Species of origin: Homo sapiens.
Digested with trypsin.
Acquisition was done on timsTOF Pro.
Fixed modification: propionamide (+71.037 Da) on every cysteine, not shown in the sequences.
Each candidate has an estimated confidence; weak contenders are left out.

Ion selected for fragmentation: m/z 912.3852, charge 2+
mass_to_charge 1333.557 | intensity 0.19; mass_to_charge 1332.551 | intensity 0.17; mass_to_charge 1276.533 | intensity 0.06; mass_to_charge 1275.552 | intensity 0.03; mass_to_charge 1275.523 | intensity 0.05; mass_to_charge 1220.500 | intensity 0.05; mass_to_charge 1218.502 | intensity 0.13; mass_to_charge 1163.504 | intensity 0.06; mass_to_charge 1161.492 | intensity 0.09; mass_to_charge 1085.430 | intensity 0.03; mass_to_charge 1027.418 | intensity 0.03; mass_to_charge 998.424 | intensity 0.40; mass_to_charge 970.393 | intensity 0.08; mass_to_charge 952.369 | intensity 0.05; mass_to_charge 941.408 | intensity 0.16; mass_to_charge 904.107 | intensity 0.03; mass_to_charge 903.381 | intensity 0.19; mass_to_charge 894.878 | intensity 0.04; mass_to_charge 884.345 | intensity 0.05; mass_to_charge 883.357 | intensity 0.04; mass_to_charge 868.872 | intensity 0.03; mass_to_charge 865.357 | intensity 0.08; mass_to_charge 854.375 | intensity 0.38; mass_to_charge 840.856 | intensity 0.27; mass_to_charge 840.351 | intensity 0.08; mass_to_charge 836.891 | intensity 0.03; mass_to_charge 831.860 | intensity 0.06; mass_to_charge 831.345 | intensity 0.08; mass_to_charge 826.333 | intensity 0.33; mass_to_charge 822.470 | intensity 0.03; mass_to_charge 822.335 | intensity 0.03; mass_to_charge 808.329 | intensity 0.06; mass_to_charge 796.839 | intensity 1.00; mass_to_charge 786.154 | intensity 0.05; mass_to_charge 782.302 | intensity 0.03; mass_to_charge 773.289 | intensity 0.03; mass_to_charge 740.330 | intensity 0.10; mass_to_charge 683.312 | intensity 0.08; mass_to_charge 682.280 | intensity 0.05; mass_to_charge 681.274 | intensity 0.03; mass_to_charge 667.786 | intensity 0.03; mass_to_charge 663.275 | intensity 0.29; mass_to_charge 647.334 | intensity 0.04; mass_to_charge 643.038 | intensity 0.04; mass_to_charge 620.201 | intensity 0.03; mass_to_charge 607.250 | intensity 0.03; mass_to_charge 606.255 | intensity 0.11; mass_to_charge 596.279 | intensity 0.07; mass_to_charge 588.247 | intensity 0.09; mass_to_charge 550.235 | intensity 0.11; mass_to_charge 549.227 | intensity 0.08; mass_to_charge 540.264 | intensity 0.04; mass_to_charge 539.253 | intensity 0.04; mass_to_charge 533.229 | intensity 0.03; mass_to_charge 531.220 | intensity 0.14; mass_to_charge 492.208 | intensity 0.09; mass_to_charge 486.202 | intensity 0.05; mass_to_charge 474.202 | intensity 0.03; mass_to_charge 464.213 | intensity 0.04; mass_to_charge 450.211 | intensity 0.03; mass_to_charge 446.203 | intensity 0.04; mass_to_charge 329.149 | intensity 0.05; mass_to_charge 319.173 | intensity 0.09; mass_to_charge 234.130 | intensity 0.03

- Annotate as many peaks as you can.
  y3 +GSR 319.173
y5 +GY 539.253
y6 +G 596.279
y7 +S 683.312
y8 +G 740.330
y10 +GG 854.375
y11 +S 941.408
y12 +G 998.424
y13 +Y 1161.492
y14 +G 1218.502
y15 +G 1275.523
y16 +G 1332.551
y18²⁺ +PY 796.839
y19²⁺ +S 840.351
y20²⁺ +G 868.872
b4 329.149
b5 +Y 492.208
b6 +G 549.227
b7 +G 606.255
b8 +G 663.275
b9 +Y 826.333
b10 +G 883.357
b11 +S 970.393
b12 +G 1027.418
y19-H2O²⁺ 831.345
b5-H2O 474.202
b6-H2O 531.220
b7-H2O 588.247
b9-H2O 808.329
b10-H2O 865.357
b11-H2O 952.369
a5 464.213
prec-H2O²⁺ 903.381
y15+i 1276.533
y16+i 1333.557

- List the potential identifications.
  SGSPYGGGYGSGGGSGGYGSR
Conf.: very strong
Alternative assignments: none found

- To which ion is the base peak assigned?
  m/z 796.839 is identified as y18²⁺, representing the last 18 residues (PYGGGYGSGGGSGGYGSR), charge 2+.